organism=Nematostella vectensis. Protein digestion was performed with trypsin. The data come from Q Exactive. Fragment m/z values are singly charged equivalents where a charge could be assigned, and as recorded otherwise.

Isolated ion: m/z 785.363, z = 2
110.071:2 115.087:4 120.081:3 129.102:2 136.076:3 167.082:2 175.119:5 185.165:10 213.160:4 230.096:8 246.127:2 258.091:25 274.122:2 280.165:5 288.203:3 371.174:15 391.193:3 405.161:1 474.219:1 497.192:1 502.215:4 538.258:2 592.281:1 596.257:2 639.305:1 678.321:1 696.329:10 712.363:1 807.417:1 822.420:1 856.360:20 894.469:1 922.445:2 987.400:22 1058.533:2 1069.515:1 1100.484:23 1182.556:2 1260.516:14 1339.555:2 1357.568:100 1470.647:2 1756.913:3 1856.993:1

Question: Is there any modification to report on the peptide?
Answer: Yes, list carbamidomethylation on C4 and carbamidomethylation on C7.

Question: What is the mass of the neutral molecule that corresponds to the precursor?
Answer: 1568.711 Da, which is the difference m/z − 1.00728 multiplied by 2.

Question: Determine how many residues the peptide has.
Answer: Peptide length = 13 residues.

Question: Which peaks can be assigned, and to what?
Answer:
- y1, 175.12
- y3, 391.19
- y4, 538.26
- y5, 639.31
- y6, 696.33
- y7, 856.36
- y8, 987.40
- y9, 1100.48
- y10, 1260.52
- y11, 1357.57
- y12, 1470.65
- b2, 213.16
- y6-H2O, 678.32
- y11-H2O, 1339.56
- a2, 185.17
- internal-PC(+57.02)-CO, 230.10
- internal-C(+57.02)L-CO, 246.13
- internal-PC(+57.02), 258.09
- internal-C(+57.02)L, 274.12
- internal-LPC(+57.02), 371.17
- internal-C(+57.02)LM, 405.16
- internal-PC(+57.02)LM, 502.22
- immonium F, 120.08

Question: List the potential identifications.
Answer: VLPC(+57.02)LMC(+57.02)GTFSER (99%)

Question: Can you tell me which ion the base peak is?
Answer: m/z 1357.568 is assigned as y11, that is, the last 11 residues (PCLMCGTFSER), charge 1+.

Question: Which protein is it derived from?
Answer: JmjC domain-containing protein (NEMVEDRAFT_v1g244906, A7SFI3), residues 145 to 157.